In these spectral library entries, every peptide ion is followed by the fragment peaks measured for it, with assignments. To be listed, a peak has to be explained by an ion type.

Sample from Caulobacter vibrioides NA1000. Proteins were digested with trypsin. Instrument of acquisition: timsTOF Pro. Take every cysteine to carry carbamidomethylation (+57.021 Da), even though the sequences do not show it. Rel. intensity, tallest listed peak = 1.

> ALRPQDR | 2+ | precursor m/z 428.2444
> 226.118 0.01 = internal PQ,
> 273.119 0.02 = y_2-NH3,
> 290.145 0.02 = y_2,
> 313.232 0.03 = a_3,
> 324.201 0.01 = b_3-NH3,
> 341.227 0.08 = b_3,
> 418.204 0.02 = y_3,
> 419.731 0.02 = precursor-NH3++,
> 497.244 0.04 = y_4-H2O,
> 498.231 0.10 = y_4-NH3,
> 515.255 0.48 = y_4,
> 538.346 0.03 = a_5,
> 566.335 0.02 = b_5,
> 654.330 0.17 = y_5-NH3,
> 671.357 0.03 = y_5,
> 681.368 0.17 = b_6,
> 767.415 0.06 = y_6-NH3,
> 784.434 0.01 = y_6,
> 855.479 1.00 = precursor
Posterior probability: 99%

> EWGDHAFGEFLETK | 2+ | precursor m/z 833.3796
> 248.159 0.03 = y_2,
> 359.192 0.02 = y_3-H2O,
> 377.201 0.01 = y_3,
> 490.285 0.02 = y_4,
> 597.245 0.01 = a_5,
> 607.225 0.03 = b_5-H2O,
> 625.230 0.04 = b_5,
> 637.357 0.02 = y_5,
> 668.276 0.02 = a_6,
> 678.258 0.02 = b_6-H2O,
> 696.274 0.05 = b_6,
> 823.420 0.03 = y_7,
> 843.343 0.02 = b_7,
> 970.491 0.04 = y_8,
> 1029.407 0.04 = b_9,
> 1158.469 0.02 = b_10-H2O,
> 1176.484 0.03 = b_10,
> 1178.585 0.05 = y_10,
> 1293.607 0.02 = y_11,
> 1350.627 0.08 = y_12,
> 1418.598 0.02 = b_12,
> 1536.703 0.03 = y_13,
> 1665.753 1.00 = precursor
Posterior probability: 99%